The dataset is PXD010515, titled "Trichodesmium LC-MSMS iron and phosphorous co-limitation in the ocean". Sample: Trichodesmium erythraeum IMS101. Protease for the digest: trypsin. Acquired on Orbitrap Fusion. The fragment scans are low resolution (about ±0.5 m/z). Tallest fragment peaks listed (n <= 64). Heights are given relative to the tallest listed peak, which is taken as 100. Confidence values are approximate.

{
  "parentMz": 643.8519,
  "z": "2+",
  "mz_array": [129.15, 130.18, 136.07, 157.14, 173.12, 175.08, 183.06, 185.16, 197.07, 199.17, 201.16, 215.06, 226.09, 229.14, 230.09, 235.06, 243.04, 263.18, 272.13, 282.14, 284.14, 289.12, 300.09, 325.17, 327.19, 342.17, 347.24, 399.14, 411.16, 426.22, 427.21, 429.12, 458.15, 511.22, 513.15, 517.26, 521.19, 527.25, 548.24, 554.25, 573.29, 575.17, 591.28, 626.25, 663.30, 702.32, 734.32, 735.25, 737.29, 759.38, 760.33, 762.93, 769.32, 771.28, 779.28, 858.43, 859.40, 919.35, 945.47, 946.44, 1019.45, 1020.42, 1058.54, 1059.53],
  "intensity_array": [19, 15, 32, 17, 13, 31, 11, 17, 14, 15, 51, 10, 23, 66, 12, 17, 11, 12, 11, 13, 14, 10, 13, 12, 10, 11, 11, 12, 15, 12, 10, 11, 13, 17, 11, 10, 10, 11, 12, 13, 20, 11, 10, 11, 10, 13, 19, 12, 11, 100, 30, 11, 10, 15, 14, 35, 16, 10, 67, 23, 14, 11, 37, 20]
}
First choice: VEISVGELLGDR - very high
Chemical formula: C55H95N15O20 | Theoretical neutral mass: 1285.6878 Da | Bond coverage: 8 of 11 | From protein: Protein serine/threonine phosphatase (Tery_1950, Q113X1) | Taxon: Trichodesmium erythraeum | Observed mass: 1285.689 Da | Order taken from the database: V1-E2, G10-D11
Annotation: {"y1": 175.08, "y3": 347.24, "y5": 573.29, "y6": 702.32, "y7": 759.38, "y8": 858.43, "y9": 945.47, "y10": 1058.54, "b2": 229.14, "b3": 342.17, "b4": 429.12, "y1-H2O": 157.14, "y2-H2O": 272.13, "b4-H2O": 411.16, "a2": 201.16, "y7 M+1": 760.33, "y8 M+1": 859.40, "y9 M+1": 946.44, "y10 M+1": 1059.53}